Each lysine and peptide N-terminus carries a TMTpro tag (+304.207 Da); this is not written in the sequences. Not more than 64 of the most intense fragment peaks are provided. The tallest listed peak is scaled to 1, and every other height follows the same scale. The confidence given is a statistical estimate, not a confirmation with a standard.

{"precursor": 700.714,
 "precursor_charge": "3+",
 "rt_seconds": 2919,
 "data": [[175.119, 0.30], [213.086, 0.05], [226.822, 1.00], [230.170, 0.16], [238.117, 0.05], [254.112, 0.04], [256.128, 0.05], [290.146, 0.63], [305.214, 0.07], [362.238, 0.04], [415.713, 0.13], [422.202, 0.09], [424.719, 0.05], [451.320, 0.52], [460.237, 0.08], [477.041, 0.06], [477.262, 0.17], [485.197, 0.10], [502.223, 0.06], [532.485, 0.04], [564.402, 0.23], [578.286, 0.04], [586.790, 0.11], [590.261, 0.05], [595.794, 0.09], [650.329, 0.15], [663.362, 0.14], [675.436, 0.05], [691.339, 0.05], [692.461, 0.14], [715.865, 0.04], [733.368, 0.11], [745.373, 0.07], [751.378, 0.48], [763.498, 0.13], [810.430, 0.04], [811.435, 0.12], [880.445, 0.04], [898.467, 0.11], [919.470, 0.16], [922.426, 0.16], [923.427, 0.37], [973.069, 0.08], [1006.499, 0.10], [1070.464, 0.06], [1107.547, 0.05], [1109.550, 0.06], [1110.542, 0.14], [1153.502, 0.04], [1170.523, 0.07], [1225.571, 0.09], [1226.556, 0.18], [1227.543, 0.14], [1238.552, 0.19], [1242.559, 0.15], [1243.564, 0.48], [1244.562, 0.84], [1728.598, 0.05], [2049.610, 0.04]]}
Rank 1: SQ[+0.9840]ETPASTTEAQIK
Probability correct: 95%
Competing matches: none
Modifications: deamidation on Q2; Calculated mass: 2099.1243 Da; Explained intensity: 25%; Bond coverage: 9 of 13; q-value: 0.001; Stretches of unproven order: S1-E3, P5-A6, T9-E10
Ions assigned: y1+ = 451.320; y2+ = 564.402; y3+ = 692.461; y4+ = 763.498; b3+ = 650.329; b4+ = 751.378; b6+ = 919.470; b7+ = 1006.499; b8+ = 1107.547; y3-NH3+ = 675.436; b4-H2O+ = 733.368; internal PAS-H2O = 238.117; internal PAS = 256.128; intact tag = 305.214

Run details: Peptides were produced with trypsin as the protease. Acquisition instrument: Orbitrap Fusion Lumos.